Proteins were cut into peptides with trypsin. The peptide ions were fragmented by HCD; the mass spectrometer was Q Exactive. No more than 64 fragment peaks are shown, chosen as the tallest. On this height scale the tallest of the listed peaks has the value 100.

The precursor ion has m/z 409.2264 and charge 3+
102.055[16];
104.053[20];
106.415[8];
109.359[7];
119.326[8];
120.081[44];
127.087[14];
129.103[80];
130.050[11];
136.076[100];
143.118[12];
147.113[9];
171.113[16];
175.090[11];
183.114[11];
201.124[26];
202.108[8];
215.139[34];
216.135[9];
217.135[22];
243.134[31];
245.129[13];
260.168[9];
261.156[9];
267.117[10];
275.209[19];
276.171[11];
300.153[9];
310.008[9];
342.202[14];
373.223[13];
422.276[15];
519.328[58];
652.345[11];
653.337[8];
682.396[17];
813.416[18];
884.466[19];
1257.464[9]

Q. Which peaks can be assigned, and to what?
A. 147.113 (y(1) +K) | 275.209 (y(2) +K) | 422.276 (y(3) +F) | 519.328 (y(4) +P) | 260.168 (y(4)++) | 682.396 (y(5) +Y) | 884.466 (y(7) +AM) | 243.134 (b(2) +LE) | 342.202 (b(3) +V) | 129.103 (y(1)-H2O) | 215.139 (a(2)) | 143.118 (internal VA-CO) | 171.113 (internal VA) | 217.135 (internal PF-CO) | 245.129 (internal PF) | 276.171 (internal FK) | 300.153 (internal EVA) | 373.223 (internal PFK) | 102.055 (Imm-E) | 104.053 (Imm-M) | 120.081 (Imm-F) | 136.076 (Imm-Y)

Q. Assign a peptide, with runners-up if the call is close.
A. LEVAMYPFKK
How sure: 0.99
Not ruled out: none close

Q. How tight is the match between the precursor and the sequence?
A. theoretical_mz=409.2265; error=-0.2 ppm.

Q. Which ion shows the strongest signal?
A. m/z: 136.076 | Ion: Imm-Y | Description: the immonium ion of tyrosine